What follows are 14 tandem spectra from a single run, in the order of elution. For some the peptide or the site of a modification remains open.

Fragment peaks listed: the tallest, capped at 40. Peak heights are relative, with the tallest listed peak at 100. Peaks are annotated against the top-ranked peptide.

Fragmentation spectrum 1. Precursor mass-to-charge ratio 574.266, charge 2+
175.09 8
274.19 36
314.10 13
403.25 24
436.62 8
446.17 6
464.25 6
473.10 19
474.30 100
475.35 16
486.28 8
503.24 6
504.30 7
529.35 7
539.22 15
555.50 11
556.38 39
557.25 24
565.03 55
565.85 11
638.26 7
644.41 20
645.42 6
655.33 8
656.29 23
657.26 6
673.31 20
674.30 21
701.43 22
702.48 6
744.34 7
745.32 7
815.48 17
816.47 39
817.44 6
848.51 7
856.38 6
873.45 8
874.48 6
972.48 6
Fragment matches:
y2: 274.19
b3-H2O: 314.10
y3: 403.25
y9-H2O^2: 464.25
y4: 474.30
y4 M+1: 475.35
b5-H2O: 486.28
b5: 504.30
y5-NH3: 556.38
parent-H2O^2: 565.03
y6: 644.41
y6 M+1: 645.42
b7-H2O: 656.29
b7: 674.30
y7: 701.43
y7 M+1: 702.48
b8: 745.32
y8: 816.47
y8 M+1: 817.44
b9-H2O: 856.38
Sequences that fit:
1. DSEN[+0.9840]GAVAEVR | 0.90

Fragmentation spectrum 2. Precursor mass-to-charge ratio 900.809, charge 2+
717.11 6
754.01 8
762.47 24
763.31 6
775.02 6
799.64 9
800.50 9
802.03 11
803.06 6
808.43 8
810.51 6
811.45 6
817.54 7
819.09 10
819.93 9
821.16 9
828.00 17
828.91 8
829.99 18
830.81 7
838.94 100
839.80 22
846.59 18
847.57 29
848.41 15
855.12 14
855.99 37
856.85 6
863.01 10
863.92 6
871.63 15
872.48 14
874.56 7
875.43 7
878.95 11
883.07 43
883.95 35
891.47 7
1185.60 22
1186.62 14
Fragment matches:
y12^2: 762.47
b7: 891.47
Sequences that fit:
1. YNGVFQEC[+57.0215]C[+57.0215]QAEDK with an iron(III) ion in place of three protons (+52.911 Da) (unlocalised) | 0.40

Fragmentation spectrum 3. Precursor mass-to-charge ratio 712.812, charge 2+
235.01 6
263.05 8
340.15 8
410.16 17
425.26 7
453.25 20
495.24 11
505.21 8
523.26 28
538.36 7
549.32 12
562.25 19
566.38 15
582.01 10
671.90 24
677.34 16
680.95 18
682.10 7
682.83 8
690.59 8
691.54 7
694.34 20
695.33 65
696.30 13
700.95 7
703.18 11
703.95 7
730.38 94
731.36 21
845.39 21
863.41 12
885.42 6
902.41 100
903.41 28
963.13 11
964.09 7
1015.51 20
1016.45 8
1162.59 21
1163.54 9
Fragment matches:
a2: 235.01
b2: 263.05
b3: 410.16
a4: 495.24
b4-H2O or y4: 505.21
b4: 523.26
y5 or b5-H2O: 562.25
y11^2: 582.01
b6-H2O: 677.34
b6: 695.33
b6 M+1: 696.30
y7: 730.38
y7 M+1: 731.36
y8: 845.39
b8: 863.41
y9-NH3: 885.42
y9: 902.41
y10: 1015.51
y11: 1162.59
y11 M+1: 1163.54
Sequences that fit:
1. N[+0.9840]M[+15.9949]FLGDPAGNTDR | 0.99

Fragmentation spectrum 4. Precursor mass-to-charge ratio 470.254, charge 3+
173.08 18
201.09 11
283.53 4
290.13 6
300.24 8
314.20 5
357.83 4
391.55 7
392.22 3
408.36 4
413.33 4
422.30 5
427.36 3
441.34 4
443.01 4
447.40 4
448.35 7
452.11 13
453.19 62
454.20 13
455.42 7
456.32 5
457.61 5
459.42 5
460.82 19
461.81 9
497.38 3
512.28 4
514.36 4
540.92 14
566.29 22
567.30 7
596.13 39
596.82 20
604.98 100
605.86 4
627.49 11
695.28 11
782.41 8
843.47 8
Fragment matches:
a2: 173.08
b2: 201.09
y2: 290.13
b5^2: 314.20
b6^2: 357.83
b7-H2O^2: 413.33
b7^2: 422.30
y7^2: 448.35
y3: 453.19
y3 M+1: 454.20
b4: 514.36
y8^2: 540.92
y4: 566.29
y4 M+1: 567.30
y9^2: 604.98
b5: 627.49
y5: 695.28
y6: 782.41
b7: 843.47
Sequences that fit:
1. SLQK[+57.0215]ISELYDR | 0.70

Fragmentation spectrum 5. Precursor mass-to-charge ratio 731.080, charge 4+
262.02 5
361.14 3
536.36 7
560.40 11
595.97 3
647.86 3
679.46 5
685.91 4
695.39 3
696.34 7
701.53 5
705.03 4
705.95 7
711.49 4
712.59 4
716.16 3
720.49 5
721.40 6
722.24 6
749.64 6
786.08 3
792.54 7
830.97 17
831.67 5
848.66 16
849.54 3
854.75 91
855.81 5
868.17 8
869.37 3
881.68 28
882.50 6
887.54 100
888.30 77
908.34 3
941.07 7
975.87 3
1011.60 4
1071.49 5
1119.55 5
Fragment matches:
b2: 262.02
b3: 361.14
y11^2: 695.39
y6: 721.40
y21^3: 830.97
y22-H2O^3: 848.66
y22^3: 854.75
y23-H2O^3: 881.68
y23^3: 887.54
y16^2: 975.87
y17^2: 1011.60
Sequences that fit:
1. TC[+57.0215]VADESHAGC[+57.0215]EKSLH[+57.0215]TLFGDELC[+57.0215]K | 0.50
2. TC[+57.0215]VADESHAGC[+57.0215]EK[+57.0215]SLHTLFGDELC[+57.0215]K | 0.05
These differ only in where the modification sits.

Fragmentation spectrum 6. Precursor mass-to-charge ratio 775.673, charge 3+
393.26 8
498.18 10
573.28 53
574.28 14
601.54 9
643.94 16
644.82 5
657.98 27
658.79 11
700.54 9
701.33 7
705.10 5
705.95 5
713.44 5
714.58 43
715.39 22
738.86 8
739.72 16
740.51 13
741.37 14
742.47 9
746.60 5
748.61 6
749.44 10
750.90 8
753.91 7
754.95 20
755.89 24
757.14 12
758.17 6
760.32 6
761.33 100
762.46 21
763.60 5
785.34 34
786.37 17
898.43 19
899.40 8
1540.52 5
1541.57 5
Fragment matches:
y7^2: 393.26
y5: 573.28
y5 M+1: 574.28
b10^2: 601.54
b11^2: 657.98
b12^2: 714.58
y7: 785.34
y7 M+1: 786.37
y8: 898.43
y8 M+1: 899.40
b13: 1540.52
b13 M+1: 1541.57
Sequences that fit:
1. GFQSIHESDM[+15.9949]LLLPDPETAR plus an iron(III) ion in place of three protons (+52.911 Da), site not determined | 0.40

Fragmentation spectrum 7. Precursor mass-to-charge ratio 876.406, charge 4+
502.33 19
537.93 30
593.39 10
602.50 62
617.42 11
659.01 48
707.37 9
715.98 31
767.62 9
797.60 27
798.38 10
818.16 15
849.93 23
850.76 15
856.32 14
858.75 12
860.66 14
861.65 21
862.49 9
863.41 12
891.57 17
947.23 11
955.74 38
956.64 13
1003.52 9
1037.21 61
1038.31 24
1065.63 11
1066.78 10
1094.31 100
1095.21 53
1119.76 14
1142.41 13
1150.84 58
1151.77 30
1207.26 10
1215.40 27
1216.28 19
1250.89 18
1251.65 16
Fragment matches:
b10^2: 502.33
b11^2: 537.93
b12^2: 602.50
b5: 617.42
b13^2: 659.01
b14^2: 715.98
y19^3: 767.62
b15^2: 797.60
b8 or y14^2: 818.16
b16^2: 861.65
y15^2: 891.57
y16^2: 955.74
b10: 1003.52
y17^2: 1037.21
y18^2: 1094.31
b30^3: 1119.76
y19^2: 1150.84
y20^2: 1215.40
y21^2: 1250.89
Sequences that fit:
1. GH[+57.0215]HEVGSGGQAEINYQFNSLLHAADDM[+15.9949]QLYK | 0.10
2. GHH[+57.0215]EVGSGGQAEINYQFNSLLHAADDM[+15.9949]QLYK | 0.10
3. [+57.0215]-GHHEVGSGGQAEINYQFNSLLHAADDM[+15.9949]QLYK | 0.10
These differ only in where the modification sits.

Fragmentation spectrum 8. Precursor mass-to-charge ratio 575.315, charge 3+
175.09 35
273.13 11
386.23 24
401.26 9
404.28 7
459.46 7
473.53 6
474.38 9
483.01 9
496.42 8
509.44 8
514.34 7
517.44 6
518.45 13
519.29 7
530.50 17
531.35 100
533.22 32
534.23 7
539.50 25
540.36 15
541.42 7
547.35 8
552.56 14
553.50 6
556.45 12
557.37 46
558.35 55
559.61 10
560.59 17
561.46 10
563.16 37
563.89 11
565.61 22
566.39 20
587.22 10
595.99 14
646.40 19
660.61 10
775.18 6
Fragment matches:
y1: 175.09
y3-H2O: 386.23
y8^2: 459.46
b10-H2O^2: 474.38
y4: 533.22
y4 M+1: 534.23
b5-NH3: 563.16
y11-H2O^2: 563.89
y5: 646.40
Sequences that fit:
1. Q[+0.9840]LHSLGGLTGLLEQTR | 0.20
2. QLHSLGGLTGLLEQTR with an M+1 precursor | 0.15
Deamidation and a 13C precursor both add about 1 Da.

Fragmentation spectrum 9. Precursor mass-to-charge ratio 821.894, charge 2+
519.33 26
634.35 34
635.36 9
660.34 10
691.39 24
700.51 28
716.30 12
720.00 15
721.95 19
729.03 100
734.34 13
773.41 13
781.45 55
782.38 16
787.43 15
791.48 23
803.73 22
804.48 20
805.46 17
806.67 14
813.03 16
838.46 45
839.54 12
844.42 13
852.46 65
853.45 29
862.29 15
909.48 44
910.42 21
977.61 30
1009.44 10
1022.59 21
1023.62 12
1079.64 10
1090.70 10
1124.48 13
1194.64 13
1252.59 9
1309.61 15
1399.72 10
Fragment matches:
y5: 519.33
y6: 634.35
y6 M+1: 635.36
b6-H2O: 660.34
y13^2: 700.51
b7-H2O: 773.41
y7: 781.45
y7 M+1: 782.38
b7: 791.48
parent-H2O^2: 813.03
b8-H2O: 844.42
y8: 852.46
y8 M+1: 853.45
b8: 862.29
b9: 1009.44
y10: 1022.59
y10 M+1: 1023.62
b10: 1124.48
y12: 1252.59
y13: 1399.72
Sequences that fit:
1. [+57.0215]-SVFDDGLAFDGSSIR | 0.30
2. SVFDD[+57.0215]GLAFDGSSIR | 0.25
3. SVFDDGLAFD[+57.0215]GSSIR | 0.10
These differ only in where the modification sits.

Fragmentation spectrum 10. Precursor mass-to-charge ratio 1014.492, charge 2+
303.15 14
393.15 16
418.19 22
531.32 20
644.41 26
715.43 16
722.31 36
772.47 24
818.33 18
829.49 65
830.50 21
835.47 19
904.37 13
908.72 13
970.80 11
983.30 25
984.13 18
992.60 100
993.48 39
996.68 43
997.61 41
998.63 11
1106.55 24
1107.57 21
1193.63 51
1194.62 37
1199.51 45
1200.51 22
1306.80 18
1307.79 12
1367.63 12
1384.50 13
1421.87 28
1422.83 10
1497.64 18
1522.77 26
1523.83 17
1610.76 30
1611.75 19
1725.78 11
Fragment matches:
y2: 303.15
b3: 393.15
y3: 418.19
y4: 531.32
y5: 644.41
y6: 715.43
b6: 722.31
y7: 772.47
y15^2 or b7-NH3: 818.33
y8: 829.49
y8 M+1: 830.50
b7: 835.47
b8-H2O: 904.37
y9: 992.60
y9 M+1: 993.48
y10: 1106.55
y10 M+1: 1107.57
y11: 1193.63
y11 M+1: 1194.62
b10: 1199.51
b10 M+1: 1200.51
y12: 1306.80
y12 M+1: 1307.79
b13-NH3: 1367.63
b13: 1384.50
y13: 1421.87
y13 M+1: 1422.83
b14: 1497.64
y14: 1522.77
y14 M+1: 1523.83
b15: 1610.76
b15 M+1: 1611.75
b16: 1725.78
Sequences that fit:
1. [+57.0215]-YGDITDLSNYGGALIDQR | 0.65

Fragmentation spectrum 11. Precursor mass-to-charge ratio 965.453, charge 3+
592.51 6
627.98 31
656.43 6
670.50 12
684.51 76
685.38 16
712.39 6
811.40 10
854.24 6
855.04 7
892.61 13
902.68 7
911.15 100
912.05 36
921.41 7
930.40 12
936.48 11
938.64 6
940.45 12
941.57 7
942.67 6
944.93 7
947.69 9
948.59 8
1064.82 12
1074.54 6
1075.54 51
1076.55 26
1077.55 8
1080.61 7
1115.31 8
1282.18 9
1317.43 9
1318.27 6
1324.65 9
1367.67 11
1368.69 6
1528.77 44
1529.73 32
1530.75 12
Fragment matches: no assignments
Sequences that fit: unidentified

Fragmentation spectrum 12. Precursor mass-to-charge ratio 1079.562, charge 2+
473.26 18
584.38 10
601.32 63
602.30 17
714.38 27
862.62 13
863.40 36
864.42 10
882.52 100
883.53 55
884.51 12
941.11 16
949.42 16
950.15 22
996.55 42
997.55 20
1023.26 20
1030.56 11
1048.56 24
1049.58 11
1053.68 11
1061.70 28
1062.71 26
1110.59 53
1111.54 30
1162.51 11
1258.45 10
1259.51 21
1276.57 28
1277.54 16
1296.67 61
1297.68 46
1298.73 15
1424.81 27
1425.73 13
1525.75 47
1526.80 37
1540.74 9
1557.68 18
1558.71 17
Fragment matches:
y4: 473.26
y5-NH3: 584.38
y5: 601.32
y5 M+1: 602.30
y6: 714.38
y15^2: 863.40
y8: 882.52
y8 M+1: 883.53
y17^2: 949.42
y9: 996.55
y9 M+1: 997.55
y18^2: 1023.26
b9-H2O: 1030.56
b9: 1048.56
b9 M+1: 1049.58
y10: 1110.59
y10 M+1: 1111.54
b10: 1162.51
b11-NH3: 1259.51
b11: 1276.57
b11 M+1: 1277.54
y11: 1296.67
y11 M+1: 1297.68
y12: 1424.81
y12 M+1: 1425.73
y13: 1525.75
y13 M+1: 1526.80
b14-NH3: 1540.74
b14: 1557.68
b14 M+1: 1558.71
Sequences that fit:
1. IFN[+0.9840]GSITQWNNPAIQALNR | 0.90
2. IFNGSITQ[+0.9840]WNNPAIQALNR | 0.05
These differ only in where the modification sits.

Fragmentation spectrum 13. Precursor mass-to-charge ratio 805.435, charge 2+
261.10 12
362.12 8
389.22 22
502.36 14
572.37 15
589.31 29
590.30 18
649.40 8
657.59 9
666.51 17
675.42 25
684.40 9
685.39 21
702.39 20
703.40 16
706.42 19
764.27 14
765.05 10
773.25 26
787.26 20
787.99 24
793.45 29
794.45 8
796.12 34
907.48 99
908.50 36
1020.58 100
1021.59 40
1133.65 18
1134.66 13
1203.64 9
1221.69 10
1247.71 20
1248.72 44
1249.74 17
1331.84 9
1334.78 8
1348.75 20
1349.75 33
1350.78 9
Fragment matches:
b2: 261.10
b3: 362.12
y3: 389.22
y4: 502.36
b5-NH3: 572.37
b5: 589.31
y5: 649.40
y12-H2O^2: 666.51
y12^2: 675.42
b6-H2O: 684.40
b6-NH3: 685.39
b6: 702.39
y6: 706.42
y7: 793.45
y7 M+1: 794.45
parent-H2O^2: 796.12
y8: 908.50
y9: 1021.59
y10: 1134.66
b11-H2O: 1203.64
b11: 1221.69
y11: 1248.72
y11 M+1: 1249.74
b12: 1334.78
y12: 1349.75
y12 M+1: 1350.78
Sequences that fit:
1. M[+15.9949]LTNLIN[+0.9840]SGFILEK | 0.65
2. M[+15.9949]LTN[+0.9840]LINSGFILEK | 0.30
These differ only in where the modification sits.

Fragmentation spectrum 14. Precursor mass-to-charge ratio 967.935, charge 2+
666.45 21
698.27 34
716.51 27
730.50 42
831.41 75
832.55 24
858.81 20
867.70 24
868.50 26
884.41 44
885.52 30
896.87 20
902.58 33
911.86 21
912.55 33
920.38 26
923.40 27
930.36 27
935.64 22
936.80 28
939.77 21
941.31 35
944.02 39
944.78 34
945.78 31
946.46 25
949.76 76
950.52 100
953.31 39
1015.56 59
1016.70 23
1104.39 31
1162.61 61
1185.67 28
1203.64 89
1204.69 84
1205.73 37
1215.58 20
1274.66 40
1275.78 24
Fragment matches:
y6: 716.51
y7: 831.41
y7 M+1: 832.55
y16^2: 911.86
b8: 920.38
y9: 1015.56
y9 M+1: 1016.70
b10: 1104.39
y10: 1162.61
Sequences that fit:
1. ISGLADYFALDELDAIR plus an iron(III) ion in place of three protons (+52.911 Da), site not determined | 0.40

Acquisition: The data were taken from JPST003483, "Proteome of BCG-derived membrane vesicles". Organism(s): Mycobacterium tuberculosis variant bovis BCG. The proteomes of membrane vesicles (extracellular vesicles) from Mycobacterium bovis BCG were compared between two culture conditions: static culture in Sauton's medium, used for vaccine production, and planktonic culture in Mueller-Hinton II broth. Two samples came from each condition. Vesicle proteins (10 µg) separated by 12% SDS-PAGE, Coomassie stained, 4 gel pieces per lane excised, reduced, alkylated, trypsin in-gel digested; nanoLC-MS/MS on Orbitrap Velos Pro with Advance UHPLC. The sample: strain: BCG; material: membrane vesicles; extract: SDS-PAGE in-gel tryptic digest. Proteins were proteolysed with trypsin. Acquired on LTQ Orbitrap Velos Pro. Fragment tolerance: 0.5 m/z.